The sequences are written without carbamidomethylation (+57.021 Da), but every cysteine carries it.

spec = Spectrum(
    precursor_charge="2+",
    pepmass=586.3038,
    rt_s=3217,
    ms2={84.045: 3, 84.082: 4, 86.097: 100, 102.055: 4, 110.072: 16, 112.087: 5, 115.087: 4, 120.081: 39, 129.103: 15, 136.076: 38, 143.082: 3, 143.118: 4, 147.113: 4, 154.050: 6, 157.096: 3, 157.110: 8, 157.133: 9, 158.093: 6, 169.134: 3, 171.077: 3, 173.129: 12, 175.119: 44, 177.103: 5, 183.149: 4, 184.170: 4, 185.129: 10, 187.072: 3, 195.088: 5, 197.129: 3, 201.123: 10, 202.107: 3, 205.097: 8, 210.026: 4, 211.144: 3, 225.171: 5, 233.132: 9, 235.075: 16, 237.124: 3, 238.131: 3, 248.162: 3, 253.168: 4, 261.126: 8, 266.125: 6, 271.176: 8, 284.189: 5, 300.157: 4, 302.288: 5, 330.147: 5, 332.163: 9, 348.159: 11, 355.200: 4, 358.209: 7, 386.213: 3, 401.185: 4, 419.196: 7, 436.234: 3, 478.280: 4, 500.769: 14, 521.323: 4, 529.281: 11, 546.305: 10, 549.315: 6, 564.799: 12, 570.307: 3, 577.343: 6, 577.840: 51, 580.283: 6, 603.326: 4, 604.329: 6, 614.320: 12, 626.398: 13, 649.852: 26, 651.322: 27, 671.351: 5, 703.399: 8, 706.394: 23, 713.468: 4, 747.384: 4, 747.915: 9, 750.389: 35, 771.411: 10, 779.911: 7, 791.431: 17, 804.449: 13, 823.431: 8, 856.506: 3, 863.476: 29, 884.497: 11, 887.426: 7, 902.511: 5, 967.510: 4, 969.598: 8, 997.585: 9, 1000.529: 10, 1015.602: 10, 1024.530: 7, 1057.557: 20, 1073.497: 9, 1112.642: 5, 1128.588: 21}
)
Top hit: FGYTVENLTK (secure, 99%)
Chemical formula: C54H82N12O17
Precursor error: +0.8 ppm
Share of listed intensity explained: 25%
Backbone bonds with an ion: 7 of 9
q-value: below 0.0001
Protein: transketolase (Esi_0198_0021, D8LHQ1)
Location: 648-657
Observed mass: 1170.593 Da
Ions assigned: 147.113 [y1], 248.162 [y2], 604.329 [y5], 703.399 [y6], 804.449 [y7], 967.510 [y8], 1024.530 [y9], 205.097 [b2], 129.103 [y1-H2O], 177.103 [a2], 84.045 [immonium E-H2O], 84.082 [immonium K-NH3], 86.097 [immonium L/I], 102.055 [immonium E], 120.081 [immonium F], 136.076 [immonium Y]
Likely co-fragmented peptide: VGEDTTFTFR, 2+, precursor 586.78. Ions: 157.096 [b2], 175.119 [y1], 570.307 [y4], 671.351 [y5], 887.426 [y7], 1073.497 [y9]

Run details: Species sampled: Ectocarpus siliculosus. Sample conditions: strain: Ec32; material: histones from isolated nuclei; extract: acid-extracted histones, SDS-PAGE gel band, protease digest. For digestion, trypsin was used. Fragmentation was carried out by HCD, with Q Exactive HF-X as the instrument.